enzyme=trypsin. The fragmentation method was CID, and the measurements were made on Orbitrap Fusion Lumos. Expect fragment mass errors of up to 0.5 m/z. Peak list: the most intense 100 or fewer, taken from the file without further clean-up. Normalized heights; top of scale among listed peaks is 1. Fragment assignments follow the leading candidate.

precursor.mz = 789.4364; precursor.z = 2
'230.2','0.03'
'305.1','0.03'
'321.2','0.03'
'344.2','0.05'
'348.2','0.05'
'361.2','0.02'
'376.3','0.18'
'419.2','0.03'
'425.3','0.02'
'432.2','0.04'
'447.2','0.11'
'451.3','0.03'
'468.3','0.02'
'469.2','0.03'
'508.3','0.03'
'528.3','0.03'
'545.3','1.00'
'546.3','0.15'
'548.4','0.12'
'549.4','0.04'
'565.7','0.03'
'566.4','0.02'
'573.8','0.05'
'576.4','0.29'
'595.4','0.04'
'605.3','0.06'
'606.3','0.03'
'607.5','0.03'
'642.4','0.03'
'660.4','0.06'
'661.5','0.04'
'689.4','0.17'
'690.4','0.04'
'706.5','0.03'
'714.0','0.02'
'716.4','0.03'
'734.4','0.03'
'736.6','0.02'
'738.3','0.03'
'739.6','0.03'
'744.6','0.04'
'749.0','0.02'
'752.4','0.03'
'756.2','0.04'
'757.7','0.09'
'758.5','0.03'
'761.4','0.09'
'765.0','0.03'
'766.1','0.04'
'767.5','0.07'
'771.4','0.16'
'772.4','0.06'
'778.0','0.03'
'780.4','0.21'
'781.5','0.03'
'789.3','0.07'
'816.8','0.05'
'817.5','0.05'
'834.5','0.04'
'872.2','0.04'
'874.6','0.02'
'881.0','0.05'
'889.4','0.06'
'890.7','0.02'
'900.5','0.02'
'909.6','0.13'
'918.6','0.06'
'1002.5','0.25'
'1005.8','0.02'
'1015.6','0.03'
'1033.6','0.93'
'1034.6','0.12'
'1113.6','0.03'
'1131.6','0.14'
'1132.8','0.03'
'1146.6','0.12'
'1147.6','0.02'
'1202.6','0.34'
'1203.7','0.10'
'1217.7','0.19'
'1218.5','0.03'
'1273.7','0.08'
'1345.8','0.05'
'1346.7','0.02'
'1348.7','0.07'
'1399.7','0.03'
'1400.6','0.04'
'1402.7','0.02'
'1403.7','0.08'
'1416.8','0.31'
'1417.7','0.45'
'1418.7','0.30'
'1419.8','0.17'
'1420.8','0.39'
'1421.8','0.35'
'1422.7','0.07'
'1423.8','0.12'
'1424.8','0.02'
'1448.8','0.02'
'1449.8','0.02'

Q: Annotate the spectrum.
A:
y2+ +WR	361.2
y3+ +A	432.2
y4+ +I	545.3
y5+ +D	660.4
y6+ +T	761.4
y7+ +Q	889.4
y8+ +I	1002.5
y9+ +E	1131.6
y10+ +A	1202.6
b1+ +(tmtpro)-A	376.3
b2+ +A	447.2
b3+ +E	576.4
b4+ +I	689.4
b5+ +Q	817.5
b6+ +T	918.6
b7+ +D	1033.6
b8+ +I	1146.6
b9+ +A	1217.7
b10+ +W	1403.7
y2-NH3+	344.2
y4-NH3+	528.3
y5-H2O+	642.4
y9-H2O+	1113.6
b6-H2O+	900.5
b7-H2O+	1015.6
a1+	348.2
a3+	548.4
parent-H2O++	780.4
y4+ isotope	546.3
b4+ isotope	690.4
b7+ isotope	1034.6
y9+ isotope	1132.8
b8+ isotope	1147.6
y10+ isotope	1203.7
b9+ isotope	1218.5

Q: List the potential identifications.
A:
- (tmtpro)-AAEIQTDIAWR, probability 0.99

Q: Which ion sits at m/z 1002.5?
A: At m/z 1002.5: y8+, corresponding to the last 8 residues (IQTDIAWR), charge 1+.

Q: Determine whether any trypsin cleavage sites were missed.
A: The peptide contains none.

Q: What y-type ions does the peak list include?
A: y2, y3, y4, y5, y6, y7, y8, y9 and y10.